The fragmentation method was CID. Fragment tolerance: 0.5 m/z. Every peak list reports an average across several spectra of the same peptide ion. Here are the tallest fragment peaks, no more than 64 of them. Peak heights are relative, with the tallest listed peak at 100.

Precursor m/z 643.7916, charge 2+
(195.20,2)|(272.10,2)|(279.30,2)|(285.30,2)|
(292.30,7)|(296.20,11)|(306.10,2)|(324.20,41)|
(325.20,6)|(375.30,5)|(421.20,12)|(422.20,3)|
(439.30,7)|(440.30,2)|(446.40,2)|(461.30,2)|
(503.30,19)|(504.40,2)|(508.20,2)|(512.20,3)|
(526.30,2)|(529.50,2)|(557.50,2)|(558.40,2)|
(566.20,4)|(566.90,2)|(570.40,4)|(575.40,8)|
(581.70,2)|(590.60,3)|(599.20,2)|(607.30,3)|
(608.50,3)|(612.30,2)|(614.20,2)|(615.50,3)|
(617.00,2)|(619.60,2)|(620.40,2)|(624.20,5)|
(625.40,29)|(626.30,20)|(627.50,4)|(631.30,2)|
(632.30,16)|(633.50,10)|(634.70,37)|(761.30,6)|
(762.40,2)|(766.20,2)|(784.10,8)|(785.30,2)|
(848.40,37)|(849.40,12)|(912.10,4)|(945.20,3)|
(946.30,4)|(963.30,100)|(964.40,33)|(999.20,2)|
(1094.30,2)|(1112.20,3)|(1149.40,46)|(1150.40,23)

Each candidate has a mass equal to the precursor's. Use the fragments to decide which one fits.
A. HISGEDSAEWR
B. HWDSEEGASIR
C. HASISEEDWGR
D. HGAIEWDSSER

B fits best.

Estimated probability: 99%
Assignments: 296.20 is a2; 306.10 is b2-H2O; 324.20 is b2; 375.30 is y3; 421.20 is b3-H2O; 422.20 is b3-H2O 13C; 439.30 is b3; 440.30 is b3 13C; 446.40 is y4; 503.30 is y5; 504.40 is y5 13C; 575.40 is y10 2+; 632.30 is y6; 634.70 is parent-H2O 2+; 761.30 is y7; 762.40 is y7 13C; 766.20 is b6-H2O; 784.10 is b6; 848.40 is y8; 849.40 is y8 13C; 946.30 is y9-NH3; 963.30 is y9; 964.40 is y9 13C; 1094.30 is b10-H2O; 1149.40 is y10; 1150.40 is y10 13C